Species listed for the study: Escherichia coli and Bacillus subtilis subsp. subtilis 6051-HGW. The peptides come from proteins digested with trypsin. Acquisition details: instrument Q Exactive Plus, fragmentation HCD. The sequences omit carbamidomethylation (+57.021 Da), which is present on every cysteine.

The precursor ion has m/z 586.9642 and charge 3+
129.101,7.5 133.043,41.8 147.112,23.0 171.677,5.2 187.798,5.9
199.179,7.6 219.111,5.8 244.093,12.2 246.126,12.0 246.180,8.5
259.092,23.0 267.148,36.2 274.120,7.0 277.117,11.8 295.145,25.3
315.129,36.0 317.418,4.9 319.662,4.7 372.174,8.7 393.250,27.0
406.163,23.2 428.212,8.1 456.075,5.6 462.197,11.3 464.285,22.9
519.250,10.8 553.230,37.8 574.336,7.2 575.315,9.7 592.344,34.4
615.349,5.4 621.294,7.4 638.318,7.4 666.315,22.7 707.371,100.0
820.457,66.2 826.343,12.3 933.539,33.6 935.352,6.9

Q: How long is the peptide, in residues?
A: It contains 14 residues.

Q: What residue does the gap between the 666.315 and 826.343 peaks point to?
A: Subtraction gives 160.028, which matches the residue mass of cysteine (C) with carbamidomethylation (160.031).

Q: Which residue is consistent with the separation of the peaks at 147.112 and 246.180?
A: Difference 99.068, in line with valine (V) (residue mass 99.068).

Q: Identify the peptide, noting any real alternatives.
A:
1. FFEEICLLDQAFVK (very high, 99%)

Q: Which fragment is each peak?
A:
- y1-H2O, 129.101
- C(cam) immonium, 133.043
- y1, 147.112
- internal-AF, 219.111
- internal-DQ, 244.093
- internal-IC-CO, 246.126
- y2, 246.180
- internal-EE, 259.092
- a2, 267.148
- internal-IC, 274.120
- internal-FE, 277.117
- b2, 295.145
- internal-DQA, 315.129
- internal-EEI, 372.174
- y3, 393.250
- internal-FEE, 406.163
- internal-LDQA, 428.212
- internal-DQAF, 462.197
- y4, 464.285
- b4, 553.230
- y5-NH3, 575.315
- y5, 592.344
- a5, 638.318
- b5, 666.315
- y6, 707.371
- y7, 820.457
- b6, 826.343
- y8, 933.539

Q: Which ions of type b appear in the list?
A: b2, b4, b5 and b6.

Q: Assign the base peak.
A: m/z 707.371 = y6; the last 6 residues (DQAFVK), charge 1+.

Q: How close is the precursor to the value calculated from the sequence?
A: Error in ppm: +0.5 (calculated m/z 586.9639).